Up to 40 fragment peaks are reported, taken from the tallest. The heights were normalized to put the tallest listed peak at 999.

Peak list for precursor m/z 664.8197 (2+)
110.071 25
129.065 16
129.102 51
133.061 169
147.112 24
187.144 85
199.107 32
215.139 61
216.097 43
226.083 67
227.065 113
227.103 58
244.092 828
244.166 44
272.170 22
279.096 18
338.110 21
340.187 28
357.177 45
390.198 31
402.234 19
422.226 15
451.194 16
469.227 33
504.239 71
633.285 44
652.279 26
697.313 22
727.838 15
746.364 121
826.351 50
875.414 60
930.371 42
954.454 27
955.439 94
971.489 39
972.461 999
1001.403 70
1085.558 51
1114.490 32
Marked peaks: {"972.461": "y8+", "244.092": "b2+", "746.364": "y6+", "227.065": "b2-NH3+", "955.439": "y8-NH3+", "504.239": "y4+", "226.083": "b2-H2O+", "875.414": "y7+", "227.103": "internal PE", "129.102": "y1-H2O+", "1085.558": "y9+", "357.177": "b3+", "633.285": "y5+", "216.097": "a2+", "469.227": "internal PELE", "199.107": "internal PE-CO", "390.198": "y3+", "340.187": "internal IPE", "954.454": "y8-H2O+", "147.112": "y1+", "697.313": "internal PELENN"}
Possible peptides:
  DQIPELENNEK (prob. 99%)
Modified residues: none
Chemical formula: C55H89N15O23
Monoisotopic mass: 1327.6256 Da
Precursor error: -0.5 ppm
Explained intensity: 78%
Bond coverage: 8 of 10
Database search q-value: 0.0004
Measured neutral mass: 1327.625 Da

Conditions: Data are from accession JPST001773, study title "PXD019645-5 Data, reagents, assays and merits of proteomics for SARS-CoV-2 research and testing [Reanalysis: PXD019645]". Digestion was done with trypsin. Spectrometer: Orbitrap Fusion Lumos.